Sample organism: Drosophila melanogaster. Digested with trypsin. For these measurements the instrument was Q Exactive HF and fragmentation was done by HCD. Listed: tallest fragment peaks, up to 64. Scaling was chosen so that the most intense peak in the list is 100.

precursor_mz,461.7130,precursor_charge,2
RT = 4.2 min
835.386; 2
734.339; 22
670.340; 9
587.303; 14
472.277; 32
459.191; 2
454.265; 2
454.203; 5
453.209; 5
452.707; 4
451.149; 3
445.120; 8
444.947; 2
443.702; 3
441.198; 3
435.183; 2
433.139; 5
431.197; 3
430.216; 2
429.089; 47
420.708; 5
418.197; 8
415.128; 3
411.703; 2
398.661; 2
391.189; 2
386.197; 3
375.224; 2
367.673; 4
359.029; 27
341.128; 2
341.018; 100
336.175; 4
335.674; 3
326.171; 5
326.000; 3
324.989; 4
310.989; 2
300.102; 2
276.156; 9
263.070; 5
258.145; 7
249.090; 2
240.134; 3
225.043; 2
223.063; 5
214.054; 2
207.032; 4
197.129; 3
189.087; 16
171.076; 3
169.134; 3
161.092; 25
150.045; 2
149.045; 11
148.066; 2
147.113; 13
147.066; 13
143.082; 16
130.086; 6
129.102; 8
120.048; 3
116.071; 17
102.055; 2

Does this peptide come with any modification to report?
Yes. Present: oxidation on M3.

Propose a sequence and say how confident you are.
STM[Oxidation]DPVEK (confidence 99%)

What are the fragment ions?
102.055 immonium E; 129.102 y1-H2O+; 130.086 y1-NH3+; 147.113 y1+; 161.092 a2+; 171.076 b2-H2O+; 189.087 b2+; 258.145 y2-H2O+; 276.156 y2+; 326.171 int. PVE; 335.674 y6-CH4SO++; 367.673 y6++; 375.224 y3+; 386.197 y7-CH4SO++; 418.197 y7++; 433.139 b4-H2O+; 441.198 int. DPVE; 451.149 b4+; 452.707 parent-H2O++; 453.209 parent-H2O++ isotope; 454.265 y4-H2O+; 459.191 int. M[Oxidation]DPV; 472.277 y4+; 587.303 y5+; 670.340 y6-CH4SO+; 734.339 y6+; 835.386 y7+